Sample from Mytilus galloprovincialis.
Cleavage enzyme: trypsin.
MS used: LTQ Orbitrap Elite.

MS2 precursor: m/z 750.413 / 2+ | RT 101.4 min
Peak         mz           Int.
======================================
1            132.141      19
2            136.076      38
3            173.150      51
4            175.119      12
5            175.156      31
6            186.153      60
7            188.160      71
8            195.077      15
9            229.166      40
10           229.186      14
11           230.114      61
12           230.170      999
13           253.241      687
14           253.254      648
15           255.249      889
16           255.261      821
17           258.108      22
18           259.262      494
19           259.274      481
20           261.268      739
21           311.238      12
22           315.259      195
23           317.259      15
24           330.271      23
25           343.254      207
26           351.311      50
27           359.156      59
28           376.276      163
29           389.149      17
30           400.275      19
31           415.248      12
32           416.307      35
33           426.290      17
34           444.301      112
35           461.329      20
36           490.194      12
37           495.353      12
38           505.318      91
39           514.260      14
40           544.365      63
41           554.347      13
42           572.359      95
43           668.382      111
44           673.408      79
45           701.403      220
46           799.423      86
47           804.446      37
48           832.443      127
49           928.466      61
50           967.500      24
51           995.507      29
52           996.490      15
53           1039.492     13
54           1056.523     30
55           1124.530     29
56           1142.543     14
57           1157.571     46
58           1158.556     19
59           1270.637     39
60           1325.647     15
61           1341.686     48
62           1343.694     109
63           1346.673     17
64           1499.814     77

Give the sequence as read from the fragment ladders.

The precursor ion (m/z 750.413, charge 2+) has a neutral mass of 1498.811 Da.

From the C-terminus, the y series, with water plus one proton (19.018) as its origin:
y1 376.276: +357.258 = K(+229.16)
y2 505.318: +129.042 = E
y3 668.382: +163.064 = Y
y4 799.423: +131.041 = M
y5 928.466: +129.043 = E
y6 1056.523: +128.057 = Q
y7 1157.571: +101.048 = T
Last y ion to MH+: 342.25 = L/I with the terminal +229.16

b ions: N-terminus first, starting mass one proton (1.007):
b1 343.254: +342.247 = L/I with the terminal +229.16
b2 444.301: +101.047 = T
b3 572.359: +128.058 = Q
b4 701.403: +129.044 = E
b5 832.443: +131.040 = M
b6 995.507: +163.064 = Y
What is left from the last b ion to MH+ less water: 486.30 = a gap that fits E + K(+229.16) (order open)

The peptide (+229.16)-LTQEMYEK(+229.16) is the match, with a theoretical mass of 1498.811 Da. Caveat: nothing in these steps tells L from I.

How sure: very strong
Assigned peaks: 136.076 -> Y immonium; 230.170 -> tag ion; 315.259 -> a1+; 343.254 -> b1+; 359.156 -> internal-TQE; 376.276 -> y1+; 389.149 -> internal-QEM; 416.307 -> a2+; 426.290 -> b2-H2O+; 444.301 -> b2+; 490.194 -> internal-TQEM; 505.318 -> y2+; 544.365 -> a3+; 554.347 -> b3-H2O+; 572.359 -> b3+; 668.382 -> y3+; 673.408 -> a4+; 701.403 -> b4+; 799.423 -> y4+; 804.446 -> a5+; 832.443 -> b5+; 928.466 -> y5+; 995.507 -> b6+; 1039.492 -> y6-NH3+; 1056.523 -> y6+; 1157.571 -> y7+; 1499.814 -> p+